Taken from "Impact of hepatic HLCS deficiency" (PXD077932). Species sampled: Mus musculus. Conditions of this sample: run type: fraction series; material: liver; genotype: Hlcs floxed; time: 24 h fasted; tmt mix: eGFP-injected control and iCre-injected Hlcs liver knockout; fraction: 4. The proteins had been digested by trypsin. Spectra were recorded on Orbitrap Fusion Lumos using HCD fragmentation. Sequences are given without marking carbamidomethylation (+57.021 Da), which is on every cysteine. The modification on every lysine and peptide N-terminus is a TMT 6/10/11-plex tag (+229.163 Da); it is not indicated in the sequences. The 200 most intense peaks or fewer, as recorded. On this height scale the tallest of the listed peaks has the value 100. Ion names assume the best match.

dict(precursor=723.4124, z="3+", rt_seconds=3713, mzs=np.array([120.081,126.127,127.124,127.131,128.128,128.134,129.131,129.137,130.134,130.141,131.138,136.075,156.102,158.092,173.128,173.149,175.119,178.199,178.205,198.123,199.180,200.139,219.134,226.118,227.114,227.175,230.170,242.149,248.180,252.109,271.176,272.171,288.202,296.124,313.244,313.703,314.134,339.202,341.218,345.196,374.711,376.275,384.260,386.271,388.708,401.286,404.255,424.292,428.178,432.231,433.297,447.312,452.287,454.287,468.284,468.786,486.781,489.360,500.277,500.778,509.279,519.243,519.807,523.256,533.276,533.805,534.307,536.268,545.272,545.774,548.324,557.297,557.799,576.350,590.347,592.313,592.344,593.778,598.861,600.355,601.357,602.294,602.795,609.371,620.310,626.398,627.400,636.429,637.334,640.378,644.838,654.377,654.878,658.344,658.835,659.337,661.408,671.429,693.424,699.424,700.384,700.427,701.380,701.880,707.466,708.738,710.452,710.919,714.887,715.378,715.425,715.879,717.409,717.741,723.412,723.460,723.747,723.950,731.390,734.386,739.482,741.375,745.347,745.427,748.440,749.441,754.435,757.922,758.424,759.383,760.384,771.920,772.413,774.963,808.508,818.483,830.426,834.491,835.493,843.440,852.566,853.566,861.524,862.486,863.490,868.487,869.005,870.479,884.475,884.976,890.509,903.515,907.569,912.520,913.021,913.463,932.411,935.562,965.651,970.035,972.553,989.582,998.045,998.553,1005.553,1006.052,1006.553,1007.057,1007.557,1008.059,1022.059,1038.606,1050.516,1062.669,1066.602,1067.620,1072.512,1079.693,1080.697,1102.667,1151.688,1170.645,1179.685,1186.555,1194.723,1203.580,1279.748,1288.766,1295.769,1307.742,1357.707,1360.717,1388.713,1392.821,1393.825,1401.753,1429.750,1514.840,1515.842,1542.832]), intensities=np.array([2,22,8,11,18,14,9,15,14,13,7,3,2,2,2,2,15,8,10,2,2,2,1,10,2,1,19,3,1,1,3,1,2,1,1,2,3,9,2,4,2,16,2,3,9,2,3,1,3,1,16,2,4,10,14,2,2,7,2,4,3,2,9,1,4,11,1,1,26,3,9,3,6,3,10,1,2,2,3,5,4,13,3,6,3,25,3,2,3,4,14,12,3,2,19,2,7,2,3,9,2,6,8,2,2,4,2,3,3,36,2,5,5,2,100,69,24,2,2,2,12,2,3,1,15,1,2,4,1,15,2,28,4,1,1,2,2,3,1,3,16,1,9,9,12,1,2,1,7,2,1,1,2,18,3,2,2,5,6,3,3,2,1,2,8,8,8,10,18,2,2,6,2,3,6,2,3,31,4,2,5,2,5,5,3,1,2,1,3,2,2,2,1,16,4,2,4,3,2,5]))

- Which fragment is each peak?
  {"175.12": "y(1)", "288.20": "y(2)", "401.29": "y(3)", "626.40": "y(5)", "313.70": "y(5)^2+", "739.48": "y(6)", "852.57": "y(7)", "965.65": "y(8)", "1079.69": "y(9)", "1194.72": "y(10)", "1295.77": "y(11)", "1392.82": "y(12)", "774.96": "y(13)^2+", "818.48": "y(14)^2+", "869.01": "y(15)^2+", "912.52": "y(16)^2+", "345.20": "b(1)", "432.23": "b(2)", "533.28": "b(3)", "620.31": "b(4)", "388.71": "b(5)^2+", "545.27": "b(8)^2+", "1203.58": "b(9)", "602.29": "b(9)^2+", "658.84": "b(10)^2+", "1429.75": "b(11)", "715.38": "b(11)^2+", "1542.83": "b(12)", "771.92": "b(12)^2+", "884.48": "b(14)^2+", "158.09": "y(1)-NH3", "271.18": "y(2)-NH3", "384.26": "y(3)-NH3", "609.37": "y(5)-NH3", "1062.67": "y(9)-NH3", "903.52": "y(16)-H2O^2+", "759.38": "b(5)-NH3", "1072.51": "b(8)-NH3", "536.27": "b(8)-H2O^2+", "1186.56": "b(9)-NH3", "593.78": "b(9)-NH3^2+", "592.31": "a(4)", "1401.75": "a(11)", "1514.84": "a(12)", "717.41": "prec-H2O^3+", "723.41": "prec^3+", "198.12": "int. PQ-CO", "199.18": "int. IL-CO", "226.12": "int. PQ", "227.18": "int. IL", "242.15": "int. QL", "296.12": "int. PTD-H2O", "314.13": "int. PTD", "339.20": "int. IPQ", "341.22": "int. NIL", "428.18": "int. PTDN", "452.29": "int. LIPQ", "230.17": "cleaved tag", "126.13": "reporter ion", "127.12": "reporter ion", "127.13": "reporter ion", "128.13": "reporter ion", "128.13": "reporter ion", "129.13": "reporter ion", "129.14": "reporter ion", "130.13": "reporter ion", "130.14": "reporter ion", "131.14": "reporter ion", "545.77": "b(8)^2+ iso1", "602.80": "b(9)^2+ iso1", "627.40": "y(5) iso1", "659.34": "b(10)^2+ iso1", "715.88": "b(11)^2+ iso1", "717.74": "prec-H2O^3+ iso1", "723.75": "prec^3+ iso1", "760.38": "b(5)-NH3 iso1", "853.57": "y(7) iso1", "884.98": "b(14)^2+ iso1", "913.02": "y(16)^2+ iso1", "1080.70": "y(9) iso1", "1393.83": "y(12) iso1", "1515.84": "a(12) iso1"}

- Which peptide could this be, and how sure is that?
  DSTSRPTDNILIPQLIR
Chance of being right: 99%